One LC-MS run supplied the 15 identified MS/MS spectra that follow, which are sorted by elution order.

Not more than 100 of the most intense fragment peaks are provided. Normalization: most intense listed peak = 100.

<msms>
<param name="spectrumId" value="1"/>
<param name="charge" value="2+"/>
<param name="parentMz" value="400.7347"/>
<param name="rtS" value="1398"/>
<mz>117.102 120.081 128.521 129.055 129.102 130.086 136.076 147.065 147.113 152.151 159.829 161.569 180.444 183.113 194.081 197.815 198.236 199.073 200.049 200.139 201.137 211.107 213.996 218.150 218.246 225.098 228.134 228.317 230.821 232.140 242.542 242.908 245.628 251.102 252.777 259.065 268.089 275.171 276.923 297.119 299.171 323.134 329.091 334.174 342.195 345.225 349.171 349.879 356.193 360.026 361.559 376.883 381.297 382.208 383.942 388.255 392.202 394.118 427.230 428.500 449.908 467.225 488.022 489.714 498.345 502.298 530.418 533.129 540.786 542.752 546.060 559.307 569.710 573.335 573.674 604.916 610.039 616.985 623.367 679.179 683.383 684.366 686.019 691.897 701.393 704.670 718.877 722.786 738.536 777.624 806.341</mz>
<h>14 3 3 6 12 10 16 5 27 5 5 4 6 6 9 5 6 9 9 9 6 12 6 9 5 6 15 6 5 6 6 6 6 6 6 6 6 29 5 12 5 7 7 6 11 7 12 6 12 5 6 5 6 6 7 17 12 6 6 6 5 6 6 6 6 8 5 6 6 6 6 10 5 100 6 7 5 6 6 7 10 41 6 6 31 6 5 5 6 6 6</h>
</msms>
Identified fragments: 147.113 (y1), 218.150 (y2), 275.171 (y3), 388.255 (y4), 502.298 (y5), 573.335 (y6), 701.393 (y7), 228.134 (b2), 299.171 (b3), 129.102 (y1-H2O), 130.086 (y1-NH3), 684.366 (y7-NH3), 211.107 (b2-NH3), 200.139 (a2), 356.193 (internal-ANLG), 427.230 (internal-QANL)
Rank 1: VQANLGAK
Confidence in the match: 99%
Mods: none
Calculated monoisotopic mass: 799.4552 Da
Error: -0.4 ppm
Share of listed intensity explained: 41%
Cleavages seen: 7 of 7

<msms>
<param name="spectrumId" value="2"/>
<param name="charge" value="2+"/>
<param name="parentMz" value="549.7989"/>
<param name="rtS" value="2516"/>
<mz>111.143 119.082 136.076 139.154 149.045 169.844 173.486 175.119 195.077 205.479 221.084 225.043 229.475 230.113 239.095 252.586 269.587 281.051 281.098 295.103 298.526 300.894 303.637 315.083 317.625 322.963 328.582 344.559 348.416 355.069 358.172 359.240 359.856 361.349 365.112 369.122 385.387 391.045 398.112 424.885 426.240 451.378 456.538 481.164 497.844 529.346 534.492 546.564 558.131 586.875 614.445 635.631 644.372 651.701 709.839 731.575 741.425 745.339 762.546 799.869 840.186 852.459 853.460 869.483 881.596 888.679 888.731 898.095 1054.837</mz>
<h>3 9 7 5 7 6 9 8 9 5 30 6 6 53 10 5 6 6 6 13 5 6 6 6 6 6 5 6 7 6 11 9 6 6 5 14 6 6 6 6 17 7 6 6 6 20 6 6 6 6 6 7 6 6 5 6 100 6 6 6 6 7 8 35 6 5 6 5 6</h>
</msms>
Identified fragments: 175.119 (y1), 359.240 (y3), 529.346 (y5), 644.372 (y6), 741.425 (y7), 869.483 (y8), 230.113 (b2), 358.172 (b3), 852.459 (y8-NH3), 426.240 (y8-H2O^2)
Rank 1: TQQPDAVALR
Confidence in the match: 99%
Mods: none
Calculated monoisotopic mass: 1097.5829 Da
Error: +0.3 ppm
Share of listed intensity explained: 40%
Cleavages seen: 6 of 9

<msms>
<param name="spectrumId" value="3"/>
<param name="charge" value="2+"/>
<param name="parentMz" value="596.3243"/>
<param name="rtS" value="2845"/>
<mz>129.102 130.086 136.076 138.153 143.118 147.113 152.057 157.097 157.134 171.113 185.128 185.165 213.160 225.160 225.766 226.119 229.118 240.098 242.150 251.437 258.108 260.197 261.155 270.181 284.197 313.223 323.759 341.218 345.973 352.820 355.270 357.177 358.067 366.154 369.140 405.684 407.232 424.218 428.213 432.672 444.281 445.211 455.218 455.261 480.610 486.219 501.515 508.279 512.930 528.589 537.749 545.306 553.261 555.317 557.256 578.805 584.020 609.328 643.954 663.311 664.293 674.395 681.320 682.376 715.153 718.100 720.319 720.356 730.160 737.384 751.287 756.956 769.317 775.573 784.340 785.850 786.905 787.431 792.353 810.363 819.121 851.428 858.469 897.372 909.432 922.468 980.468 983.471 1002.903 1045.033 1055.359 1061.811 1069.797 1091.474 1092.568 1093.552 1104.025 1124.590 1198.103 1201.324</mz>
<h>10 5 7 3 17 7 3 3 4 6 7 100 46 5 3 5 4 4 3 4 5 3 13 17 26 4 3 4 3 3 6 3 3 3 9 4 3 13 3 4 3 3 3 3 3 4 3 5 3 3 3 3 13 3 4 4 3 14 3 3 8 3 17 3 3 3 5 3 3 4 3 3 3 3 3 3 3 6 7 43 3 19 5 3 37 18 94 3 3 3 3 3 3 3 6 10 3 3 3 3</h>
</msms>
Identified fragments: 147.113 (y1), 260.197 (y2), 407.232 (y3), 508.279 (y4), 609.328 (y5), 737.384 (y6), 851.428 (y7), 922.468 (y8), 1092.568 (y10), 157.097 (b2), 270.181 (b3), 341.218 (b4), 455.261 (b5), 130.086 (y1-NH3), 444.281 (y4-CH4SO), 720.356 (y6-NH3), 787.431 (y7-CH4SO), 858.469 (y8-CH4SO), 129.102 (a2), 313.223 (a4)
Rank 1: VGLANQTTM[Oxidation]LK
Confidence in the match: 99%
Mods: oxidation on M9
Calculated monoisotopic mass: 1190.6329 Da
Error: +1.0 ppm
Share of listed intensity explained: 17%
Cleavages seen: 10 of 10

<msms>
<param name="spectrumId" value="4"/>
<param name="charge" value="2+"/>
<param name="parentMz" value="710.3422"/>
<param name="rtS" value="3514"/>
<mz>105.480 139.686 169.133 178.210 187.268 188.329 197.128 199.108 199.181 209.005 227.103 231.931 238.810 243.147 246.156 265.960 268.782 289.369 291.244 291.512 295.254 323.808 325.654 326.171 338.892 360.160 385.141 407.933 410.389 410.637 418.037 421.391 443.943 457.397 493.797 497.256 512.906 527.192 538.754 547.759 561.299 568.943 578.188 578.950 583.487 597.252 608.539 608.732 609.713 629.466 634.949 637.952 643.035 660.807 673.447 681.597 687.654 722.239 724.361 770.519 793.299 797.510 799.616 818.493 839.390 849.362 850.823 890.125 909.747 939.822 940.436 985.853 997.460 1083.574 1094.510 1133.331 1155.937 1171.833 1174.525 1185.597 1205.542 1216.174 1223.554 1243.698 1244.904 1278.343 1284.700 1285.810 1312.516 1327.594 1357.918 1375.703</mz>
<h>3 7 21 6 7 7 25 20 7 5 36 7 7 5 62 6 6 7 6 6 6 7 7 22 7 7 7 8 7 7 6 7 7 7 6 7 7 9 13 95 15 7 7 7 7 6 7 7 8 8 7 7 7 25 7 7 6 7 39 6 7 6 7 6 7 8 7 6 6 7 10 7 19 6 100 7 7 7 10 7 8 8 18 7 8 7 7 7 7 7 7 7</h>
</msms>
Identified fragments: 246.156 (y2), 561.299 (y5), 724.361 (y6), 839.390 (y7), 940.436 (y8), 997.460 (y9), 1094.510 (y10), 547.759 (y10^2), 1223.554 (y11), 660.807 (y12^2), 197.128 (b2), 326.171 (b3), 1174.525 (b11), 538.754 (y10-H2O^2), 1205.542 (y11-H2O), 169.133 (a2), 199.108 (internal-PE-CO), 227.103 (internal-PE), 597.252 (internal-PEPGTD)
Rank 1: VPEPGTDYSLDAR
Confidence in the match: 99%
Mods: none
Calculated monoisotopic mass: 1418.6678 Da
Error: +1.5 ppm
Share of listed intensity explained: 53%
Cleavages seen: 9 of 12

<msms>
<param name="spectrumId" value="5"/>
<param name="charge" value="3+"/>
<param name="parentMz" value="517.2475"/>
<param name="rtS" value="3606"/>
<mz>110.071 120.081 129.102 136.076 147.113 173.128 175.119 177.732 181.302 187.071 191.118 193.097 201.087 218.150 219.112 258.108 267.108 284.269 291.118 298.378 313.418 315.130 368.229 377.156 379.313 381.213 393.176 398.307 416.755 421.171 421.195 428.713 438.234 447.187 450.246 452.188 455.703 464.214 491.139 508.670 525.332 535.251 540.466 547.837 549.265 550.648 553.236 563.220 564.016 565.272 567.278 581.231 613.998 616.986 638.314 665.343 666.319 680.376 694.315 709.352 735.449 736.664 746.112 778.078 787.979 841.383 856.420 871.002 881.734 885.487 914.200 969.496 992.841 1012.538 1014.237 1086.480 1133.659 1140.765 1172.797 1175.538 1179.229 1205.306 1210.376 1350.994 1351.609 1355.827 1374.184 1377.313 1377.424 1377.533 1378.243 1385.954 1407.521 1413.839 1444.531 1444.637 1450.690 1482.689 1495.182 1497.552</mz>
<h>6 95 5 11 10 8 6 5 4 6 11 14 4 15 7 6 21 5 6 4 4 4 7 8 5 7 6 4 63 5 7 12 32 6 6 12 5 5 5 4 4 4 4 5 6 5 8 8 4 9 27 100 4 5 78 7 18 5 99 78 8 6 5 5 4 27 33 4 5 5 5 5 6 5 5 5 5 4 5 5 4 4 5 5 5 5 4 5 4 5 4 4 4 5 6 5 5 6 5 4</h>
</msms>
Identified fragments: 147.113 (y1), 218.150 (y2), 381.213 (y3), 438.234 (y4), 567.278 (y5), 638.314 (y6), 709.352 (y7), 856.420 (y8), 428.713 (y8^2), 969.496 (y9), 267.108 (b2), 452.188 (b4), 581.231 (b5), 291.118 (b5^2), 694.315 (b6), 841.383 (b7), 421.195 (b7^2), 129.102 (y1-H2O), 549.265 (y5-H2O), 377.156 (b3-H2O), 563.220 (b5-H2O), 553.236 (a5), 666.319 (a6), 187.071 (internal-GE), 191.118 (internal-FA-CO), 201.087 (internal-AE), 219.112 (internal-FA), 258.108 (internal-EQ), 315.130 (internal-EQG), 421.171 (internal-AEGY), 110.071 (imm H), 120.081 (imm F), 136.076 (imm Y)
Rank 1: HEQGEIFAAEGYAK
Confidence in the match: 99%
Mods: none
Calculated monoisotopic mass: 1548.7209 Da
Error: -0.1 ppm
Share of listed intensity explained: 66%
Cleavages seen: 11 of 13

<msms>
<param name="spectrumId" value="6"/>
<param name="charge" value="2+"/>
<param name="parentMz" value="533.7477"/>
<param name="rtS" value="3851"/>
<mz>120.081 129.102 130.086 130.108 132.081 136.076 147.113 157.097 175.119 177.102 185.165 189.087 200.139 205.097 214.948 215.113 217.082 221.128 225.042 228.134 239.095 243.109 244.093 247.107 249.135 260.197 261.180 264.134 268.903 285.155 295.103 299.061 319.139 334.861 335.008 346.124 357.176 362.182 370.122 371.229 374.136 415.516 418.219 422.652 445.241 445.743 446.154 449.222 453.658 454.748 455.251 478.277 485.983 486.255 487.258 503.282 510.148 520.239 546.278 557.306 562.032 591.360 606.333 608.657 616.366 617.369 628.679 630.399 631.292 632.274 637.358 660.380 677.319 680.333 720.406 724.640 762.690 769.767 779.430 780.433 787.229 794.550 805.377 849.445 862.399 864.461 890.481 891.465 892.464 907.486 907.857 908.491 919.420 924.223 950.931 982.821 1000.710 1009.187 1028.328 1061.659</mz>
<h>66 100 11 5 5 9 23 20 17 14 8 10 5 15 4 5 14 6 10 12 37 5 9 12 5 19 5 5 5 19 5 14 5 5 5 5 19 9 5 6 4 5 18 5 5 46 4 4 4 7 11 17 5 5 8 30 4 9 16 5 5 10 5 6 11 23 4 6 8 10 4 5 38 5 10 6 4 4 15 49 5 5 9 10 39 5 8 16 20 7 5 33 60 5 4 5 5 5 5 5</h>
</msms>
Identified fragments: 175.119 (y1), 418.219 (y3), 546.278 (y4), 677.319 (y5), 805.377 (y7), 862.399 (y8), 919.420 (y9), 205.097 (b2), 319.139 (b4), 177.102 (a2), 243.109 (internal-GGGA), 120.081 (imm F)
Rank 1: FGGGAMQGWR
Confidence in the match: 99%
Mods: none
Calculated monoisotopic mass: 1065.4814 Da
Error: -0.5 ppm
Share of listed intensity explained: 24%
Cleavages seen: 8 of 9

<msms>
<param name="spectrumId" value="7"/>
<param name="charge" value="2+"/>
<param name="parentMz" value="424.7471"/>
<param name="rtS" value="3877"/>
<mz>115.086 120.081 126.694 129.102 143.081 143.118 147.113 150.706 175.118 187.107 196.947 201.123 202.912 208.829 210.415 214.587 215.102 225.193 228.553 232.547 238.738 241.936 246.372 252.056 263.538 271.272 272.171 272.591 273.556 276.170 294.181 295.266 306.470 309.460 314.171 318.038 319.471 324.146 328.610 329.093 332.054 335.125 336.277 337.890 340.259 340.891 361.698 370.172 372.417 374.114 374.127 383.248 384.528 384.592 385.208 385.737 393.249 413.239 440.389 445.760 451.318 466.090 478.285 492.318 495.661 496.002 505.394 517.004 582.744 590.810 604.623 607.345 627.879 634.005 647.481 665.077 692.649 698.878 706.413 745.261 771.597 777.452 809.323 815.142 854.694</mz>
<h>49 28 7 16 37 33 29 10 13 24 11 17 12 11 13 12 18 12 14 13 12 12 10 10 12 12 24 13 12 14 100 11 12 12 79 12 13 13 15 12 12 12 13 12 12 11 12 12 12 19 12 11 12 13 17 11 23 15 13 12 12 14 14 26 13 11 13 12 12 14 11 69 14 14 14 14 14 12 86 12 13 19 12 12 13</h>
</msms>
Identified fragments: 147.113 (y1), 294.181 (y2), 393.249 (y3), 492.318 (y4), 607.345 (y5), 706.413 (y6), 777.452 (y7), 143.081 (b2), 129.102 (y1-H2O), 276.170 (y2-H2O), 115.086 (a2), 314.171 (internal-VDV), 385.208 (internal-AVDV), 413.239 (internal-VDVV), 120.081 (imm F)
Rank 1: AAVDVVFK
Confidence in the match: 99%
Mods: none
Calculated monoisotopic mass: 847.4804 Da
Error: -0.8 ppm
Share of listed intensity explained: 40%
Cleavages seen: 7 of 7

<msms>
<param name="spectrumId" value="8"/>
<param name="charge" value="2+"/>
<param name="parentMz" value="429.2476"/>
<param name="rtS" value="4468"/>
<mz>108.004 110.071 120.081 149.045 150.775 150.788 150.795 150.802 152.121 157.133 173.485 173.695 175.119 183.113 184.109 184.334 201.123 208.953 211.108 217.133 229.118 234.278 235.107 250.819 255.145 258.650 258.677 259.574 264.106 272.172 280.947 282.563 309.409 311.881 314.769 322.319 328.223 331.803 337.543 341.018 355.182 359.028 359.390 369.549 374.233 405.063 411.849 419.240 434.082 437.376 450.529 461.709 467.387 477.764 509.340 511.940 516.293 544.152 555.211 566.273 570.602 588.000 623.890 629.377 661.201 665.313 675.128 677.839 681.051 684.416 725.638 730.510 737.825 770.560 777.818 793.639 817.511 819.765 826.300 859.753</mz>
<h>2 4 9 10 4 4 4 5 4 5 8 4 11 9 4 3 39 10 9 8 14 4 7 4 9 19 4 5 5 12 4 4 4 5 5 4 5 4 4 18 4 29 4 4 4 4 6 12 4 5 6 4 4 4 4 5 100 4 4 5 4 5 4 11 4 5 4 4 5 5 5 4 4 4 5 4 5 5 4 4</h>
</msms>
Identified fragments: 175.119 (y1), 272.172 (y2), 419.240 (y3), 516.293 (y4), 258.650 (y4^2), 629.377 (y5), 229.118 (b2), 255.145 (y2-NH3), 211.108 (b2-H2O), 201.123 (a2), 120.081 (imm F)
Rank 1: EVIPFPR
Confidence in the match: 99%
Mods: none
Calculated monoisotopic mass: 856.4807 Da
Error: -0.0 ppm
Share of listed intensity explained: 40%
Cleavages seen: 5 of 6

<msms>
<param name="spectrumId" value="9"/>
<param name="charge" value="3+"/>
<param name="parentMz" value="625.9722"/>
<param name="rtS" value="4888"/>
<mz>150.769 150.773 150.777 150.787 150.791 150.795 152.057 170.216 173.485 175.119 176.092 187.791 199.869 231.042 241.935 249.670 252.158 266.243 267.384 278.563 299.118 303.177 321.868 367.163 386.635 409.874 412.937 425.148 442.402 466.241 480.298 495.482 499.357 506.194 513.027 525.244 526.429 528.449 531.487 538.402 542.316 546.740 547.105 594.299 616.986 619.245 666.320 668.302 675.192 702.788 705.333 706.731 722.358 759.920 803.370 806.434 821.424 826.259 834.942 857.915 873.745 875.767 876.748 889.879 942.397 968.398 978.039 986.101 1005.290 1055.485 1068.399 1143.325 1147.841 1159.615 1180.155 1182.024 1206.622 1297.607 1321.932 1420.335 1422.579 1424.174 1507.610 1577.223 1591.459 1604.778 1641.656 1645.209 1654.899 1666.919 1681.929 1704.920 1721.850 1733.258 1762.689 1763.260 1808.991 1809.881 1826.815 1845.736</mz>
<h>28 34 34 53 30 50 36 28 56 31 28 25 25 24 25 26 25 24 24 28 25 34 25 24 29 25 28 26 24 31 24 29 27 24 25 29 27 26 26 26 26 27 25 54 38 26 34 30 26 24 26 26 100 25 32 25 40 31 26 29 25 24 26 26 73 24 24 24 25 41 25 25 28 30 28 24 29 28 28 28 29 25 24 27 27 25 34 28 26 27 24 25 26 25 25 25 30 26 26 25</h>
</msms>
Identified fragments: 175.119 (y1), 303.177 (y2), 466.241 (y3), 594.299 (y4), 722.358 (y5), 821.424 (y6), 942.397 (b9), 1055.485 (b10), 705.333 (y5-NH3)
Rank 1: ADM[Oxidation]HTALGELVQQYQR
Confidence in the match: 90%
Mods: oxidation on M3
Calculated monoisotopic mass: 1874.8945 Da
Error: +0.1 ppm
Share of listed intensity explained: 15%
Cleavages seen: 7 of 15

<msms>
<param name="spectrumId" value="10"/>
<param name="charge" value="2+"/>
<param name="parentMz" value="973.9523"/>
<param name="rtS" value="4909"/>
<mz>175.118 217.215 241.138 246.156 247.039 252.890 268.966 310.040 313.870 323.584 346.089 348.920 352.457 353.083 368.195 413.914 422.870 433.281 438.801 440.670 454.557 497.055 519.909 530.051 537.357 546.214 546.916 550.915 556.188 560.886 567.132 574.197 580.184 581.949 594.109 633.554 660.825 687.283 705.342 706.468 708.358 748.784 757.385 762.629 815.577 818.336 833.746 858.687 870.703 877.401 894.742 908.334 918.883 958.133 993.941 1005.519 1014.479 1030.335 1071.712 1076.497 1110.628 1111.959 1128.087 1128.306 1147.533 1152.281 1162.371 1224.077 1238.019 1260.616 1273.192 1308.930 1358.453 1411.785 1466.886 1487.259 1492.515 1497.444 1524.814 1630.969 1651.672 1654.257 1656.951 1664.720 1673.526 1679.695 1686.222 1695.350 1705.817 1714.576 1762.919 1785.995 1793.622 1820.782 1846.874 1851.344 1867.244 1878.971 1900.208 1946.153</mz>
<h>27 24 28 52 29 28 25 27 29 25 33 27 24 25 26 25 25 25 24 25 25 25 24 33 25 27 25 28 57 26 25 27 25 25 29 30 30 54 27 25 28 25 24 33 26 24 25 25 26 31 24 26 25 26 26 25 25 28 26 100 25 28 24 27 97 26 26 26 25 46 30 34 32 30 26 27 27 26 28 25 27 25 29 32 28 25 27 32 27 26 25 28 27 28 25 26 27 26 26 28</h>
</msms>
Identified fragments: 175.118 (y1), 246.156 (y2), 877.401 (y8), 1076.497 (y10), 1147.533 (y11), 1260.616 (y12), 574.197 (b5), 687.283 (b6), 546.214 (y5-NH3), 556.188 (b5-H2O)
Rank 1: EVDDDLIAAQNSLDSDAR
Confidence in the match: 90%
Mods: none
Calculated monoisotopic mass: 1945.8865 Da
Error: +1.8 ppm
Share of listed intensity explained: 18%
Cleavages seen: 7 of 17

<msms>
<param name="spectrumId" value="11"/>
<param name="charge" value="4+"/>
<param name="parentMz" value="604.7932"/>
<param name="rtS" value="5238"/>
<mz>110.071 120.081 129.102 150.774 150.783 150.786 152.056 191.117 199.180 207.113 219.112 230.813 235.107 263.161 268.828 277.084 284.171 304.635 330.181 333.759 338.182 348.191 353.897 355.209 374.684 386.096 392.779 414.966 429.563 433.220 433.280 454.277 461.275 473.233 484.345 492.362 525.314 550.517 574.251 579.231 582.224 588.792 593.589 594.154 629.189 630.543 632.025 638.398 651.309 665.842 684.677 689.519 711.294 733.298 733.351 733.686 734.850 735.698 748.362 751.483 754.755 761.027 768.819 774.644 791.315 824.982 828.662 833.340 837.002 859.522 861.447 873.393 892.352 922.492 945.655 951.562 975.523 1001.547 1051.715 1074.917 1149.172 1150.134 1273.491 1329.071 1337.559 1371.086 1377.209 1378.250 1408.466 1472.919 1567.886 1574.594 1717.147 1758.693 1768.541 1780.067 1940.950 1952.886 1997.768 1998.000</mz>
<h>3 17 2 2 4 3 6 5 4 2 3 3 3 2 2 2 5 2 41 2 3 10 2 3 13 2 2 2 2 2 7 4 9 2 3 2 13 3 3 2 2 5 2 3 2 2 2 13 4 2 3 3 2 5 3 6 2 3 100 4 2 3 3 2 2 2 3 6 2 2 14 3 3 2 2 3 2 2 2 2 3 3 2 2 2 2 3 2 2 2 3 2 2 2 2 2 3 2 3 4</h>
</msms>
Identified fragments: 284.171 (y2), 355.209 (y3), 454.277 (y4), 525.314 (y5), 263.161 (y5^2), 638.398 (y6), 751.483 (y7), 951.562 (y9), 733.351 (y20^3), 219.112 (b2), 582.224 (b5), 892.352 (b7), 733.298 (b13^2), 768.819 (b14^2), 833.340 (b15^2), 129.102 (y1-H2O), 338.182 (y3-NH3), 191.117 (a2), 588.792 (precursor-CH4SO^4), 110.071 (imm H), 120.081 (imm F), 733.686 (y20^3 iso1)
Rank 1: FAM[Oxidation]ESYFKGDSGEAELLAVAHK
Confidence in the match: 99%
Mods: oxidation on M3
Calculated monoisotopic mass: 2415.1417 Da
Error: +0.8 ppm
Share of listed intensity explained: 23%
Cleavages seen: 11 of 21

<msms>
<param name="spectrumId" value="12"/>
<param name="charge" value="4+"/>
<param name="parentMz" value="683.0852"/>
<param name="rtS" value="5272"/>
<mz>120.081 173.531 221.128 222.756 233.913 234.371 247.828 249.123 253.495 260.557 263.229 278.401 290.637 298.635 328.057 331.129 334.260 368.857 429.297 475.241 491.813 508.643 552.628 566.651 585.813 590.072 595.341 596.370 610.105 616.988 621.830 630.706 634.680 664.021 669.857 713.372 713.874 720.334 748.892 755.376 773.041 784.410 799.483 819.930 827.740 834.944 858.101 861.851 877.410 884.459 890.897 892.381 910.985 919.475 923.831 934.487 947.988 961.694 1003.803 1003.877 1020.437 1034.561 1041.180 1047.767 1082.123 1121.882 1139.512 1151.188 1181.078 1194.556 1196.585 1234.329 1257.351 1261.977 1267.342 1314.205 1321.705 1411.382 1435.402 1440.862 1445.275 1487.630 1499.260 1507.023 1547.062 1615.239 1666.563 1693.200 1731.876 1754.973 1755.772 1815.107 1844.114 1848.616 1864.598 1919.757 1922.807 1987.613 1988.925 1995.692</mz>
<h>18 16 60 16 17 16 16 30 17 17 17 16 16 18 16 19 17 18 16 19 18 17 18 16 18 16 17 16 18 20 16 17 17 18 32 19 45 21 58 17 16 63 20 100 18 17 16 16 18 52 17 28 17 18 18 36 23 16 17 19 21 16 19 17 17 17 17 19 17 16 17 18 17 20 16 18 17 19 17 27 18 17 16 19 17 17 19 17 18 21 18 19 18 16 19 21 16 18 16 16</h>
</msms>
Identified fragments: 475.241 (y3), 934.487 (y7), 585.813 (y9^2), 669.857 (y11^2), 713.372 (y12^2), 748.892 (y13^2), 784.410 (y14^2), 819.930 (y15^2), 919.475 (y18^2), 947.988 (y19^2), 827.740 (y27^3), 249.123 (b2), 892.381 (b11), 1020.437 (b13), 1196.585 (y26-H2O^2), 221.128 (a2), 120.081 (imm F)
Rank 1: TFASGGGAGEGAGAAAASPAHVAQFLYHR
Confidence in the match: 90%
Mods: none
Calculated monoisotopic mass: 2728.3106 Da
Error: +0.4 ppm
Share of listed intensity explained: 28%
Cleavages seen: 12 of 28

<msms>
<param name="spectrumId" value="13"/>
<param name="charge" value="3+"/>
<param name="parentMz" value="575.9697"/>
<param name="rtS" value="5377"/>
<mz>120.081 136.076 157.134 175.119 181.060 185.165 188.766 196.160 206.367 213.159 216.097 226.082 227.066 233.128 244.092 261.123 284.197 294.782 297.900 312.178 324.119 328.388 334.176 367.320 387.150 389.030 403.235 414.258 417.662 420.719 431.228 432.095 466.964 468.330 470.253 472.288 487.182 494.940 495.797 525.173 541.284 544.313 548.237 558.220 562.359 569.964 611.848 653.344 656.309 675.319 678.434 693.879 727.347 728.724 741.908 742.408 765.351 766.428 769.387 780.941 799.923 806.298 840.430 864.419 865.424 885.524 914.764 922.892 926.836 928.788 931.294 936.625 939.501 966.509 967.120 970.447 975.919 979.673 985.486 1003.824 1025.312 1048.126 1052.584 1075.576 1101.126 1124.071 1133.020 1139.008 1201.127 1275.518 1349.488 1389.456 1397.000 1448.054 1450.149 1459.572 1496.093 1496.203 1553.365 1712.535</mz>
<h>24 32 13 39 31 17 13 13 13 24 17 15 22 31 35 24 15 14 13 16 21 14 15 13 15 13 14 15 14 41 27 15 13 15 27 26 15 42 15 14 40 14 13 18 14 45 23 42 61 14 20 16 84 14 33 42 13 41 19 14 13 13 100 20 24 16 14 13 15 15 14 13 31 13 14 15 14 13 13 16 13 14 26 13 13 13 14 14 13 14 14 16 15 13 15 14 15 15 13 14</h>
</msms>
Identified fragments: 175.119 (y1), 312.178 (y2), 541.284 (y4), 656.309 (y5), 727.347 (y6), 840.430 (y7), 420.719 (y7^2), 939.501 (y8), 470.253 (y8^2), 1052.584 (y9), 611.848 (y11^2), 741.908 (y13^2), 494.940 (y13^3), 244.092 (b2), 226.082 (b2-H2O), 227.066 (b2-NH3), 324.119 (b3-NH3), 487.182 (b4-NH3), 558.220 (b5-NH3), 769.387 (b7-H2O), 216.097 (a2), 569.964 (precursor-H2O^3), 284.197 (internal-AVL), 334.176 (internal-YAV), 431.228 (internal-PYAV), 544.313 (internal-PYAVL), 136.076 (imm Y), 742.408 (y13^2 iso1)
Rank 1: QDPYAVLVLADQTHR
Confidence in the match: 99%
Mods: none
Calculated monoisotopic mass: 1724.8846 Da
Error: +1.6 ppm
Share of listed intensity explained: 44%
Cleavages seen: 10 of 14
Probable co-eluting peptide: ADAEIMTVFR, 2+, precursor 576.79. Ions: 387.150 (b4), 653.344 (y5), 766.428 (y6), 966.509 (y8)

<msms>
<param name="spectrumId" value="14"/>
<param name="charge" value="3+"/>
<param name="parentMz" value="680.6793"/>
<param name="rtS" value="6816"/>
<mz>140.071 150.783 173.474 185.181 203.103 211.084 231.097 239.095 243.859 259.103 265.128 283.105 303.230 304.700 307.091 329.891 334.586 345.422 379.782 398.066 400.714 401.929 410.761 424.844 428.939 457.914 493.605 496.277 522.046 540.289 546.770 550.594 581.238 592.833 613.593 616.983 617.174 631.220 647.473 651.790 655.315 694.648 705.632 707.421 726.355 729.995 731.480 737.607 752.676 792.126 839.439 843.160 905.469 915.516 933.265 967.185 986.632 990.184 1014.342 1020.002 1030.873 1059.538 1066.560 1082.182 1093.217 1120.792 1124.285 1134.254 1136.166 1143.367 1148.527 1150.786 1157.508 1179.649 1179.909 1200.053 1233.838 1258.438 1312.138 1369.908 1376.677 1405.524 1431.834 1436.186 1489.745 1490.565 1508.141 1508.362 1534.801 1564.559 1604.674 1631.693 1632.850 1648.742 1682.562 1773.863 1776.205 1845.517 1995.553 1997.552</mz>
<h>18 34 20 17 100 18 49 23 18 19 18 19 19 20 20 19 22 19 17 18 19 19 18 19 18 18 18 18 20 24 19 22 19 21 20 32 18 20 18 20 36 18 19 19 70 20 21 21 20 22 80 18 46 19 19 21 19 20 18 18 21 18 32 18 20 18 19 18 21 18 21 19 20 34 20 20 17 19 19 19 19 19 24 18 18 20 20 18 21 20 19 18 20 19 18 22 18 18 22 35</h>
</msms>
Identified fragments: 540.289 (y4), 655.315 (y5), 726.355 (y6), 839.439 (y7), 1066.560 (y9), 1179.649 (y10), 905.469 (y16^2), 231.097 (b2), 631.220 (b6-H2O), 203.103 (a2)
Rank 1: TESDSEVLLNILADEVHR
Confidence in the match: 90%
Mods: none
Calculated monoisotopic mass: 2039.0171 Da
Error: -0.5 ppm
Share of listed intensity explained: 22%
Cleavages seen: 7 of 17

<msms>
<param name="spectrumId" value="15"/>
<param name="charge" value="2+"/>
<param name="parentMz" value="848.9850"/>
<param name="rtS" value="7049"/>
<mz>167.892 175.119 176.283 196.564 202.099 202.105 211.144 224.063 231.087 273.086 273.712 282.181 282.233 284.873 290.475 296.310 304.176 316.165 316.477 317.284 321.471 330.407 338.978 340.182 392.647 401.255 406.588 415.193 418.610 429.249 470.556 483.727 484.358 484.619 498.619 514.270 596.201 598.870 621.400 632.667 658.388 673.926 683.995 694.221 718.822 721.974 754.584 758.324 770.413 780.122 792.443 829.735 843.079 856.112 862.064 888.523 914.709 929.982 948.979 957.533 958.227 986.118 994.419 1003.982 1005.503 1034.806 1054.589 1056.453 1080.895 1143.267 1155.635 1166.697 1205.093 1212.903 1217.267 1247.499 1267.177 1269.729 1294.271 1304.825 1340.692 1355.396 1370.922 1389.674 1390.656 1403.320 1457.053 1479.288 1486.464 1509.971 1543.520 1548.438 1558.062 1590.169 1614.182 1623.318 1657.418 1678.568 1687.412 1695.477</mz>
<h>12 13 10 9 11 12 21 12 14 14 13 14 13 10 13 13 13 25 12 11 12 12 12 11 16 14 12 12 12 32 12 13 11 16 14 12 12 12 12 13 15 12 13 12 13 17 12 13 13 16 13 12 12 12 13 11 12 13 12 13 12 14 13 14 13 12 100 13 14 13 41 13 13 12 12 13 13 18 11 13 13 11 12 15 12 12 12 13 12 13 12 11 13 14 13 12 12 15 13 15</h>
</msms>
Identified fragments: 175.119 (y1), 658.388 (y6), 957.533 (y9), 1054.589 (y10), 1155.635 (y11), 792.443 (y15^2), 211.144 (b2), 282.181 (b3), 429.249 (b4), 401.255 (a4)
Rank 1: LPAFLTPEAVGVLVDR
Confidence in the match: 99%
Mods: none
Calculated monoisotopic mass: 1695.9560 Da
Error: -0.3 ppm
Share of listed intensity explained: 19%
Cleavages seen: 9 of 15

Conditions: The origin of the sample is Chlamydomonas reinhardtii. Soluble secretome of mating Chlamydomonas reinhardtii gametes (plus and minus mixed) was analysed to find proteases and cleaved extracellular matrix proteins such as pherophorins. Proteins were fractionated by SDS-PAGE gel slices and identified by LC-MS/MS. Runs are replicate secretome preparations without a comparison between conditions. Proteins were proteolysed with trypsin. Analysis was carried out on Orbitrap Fusion.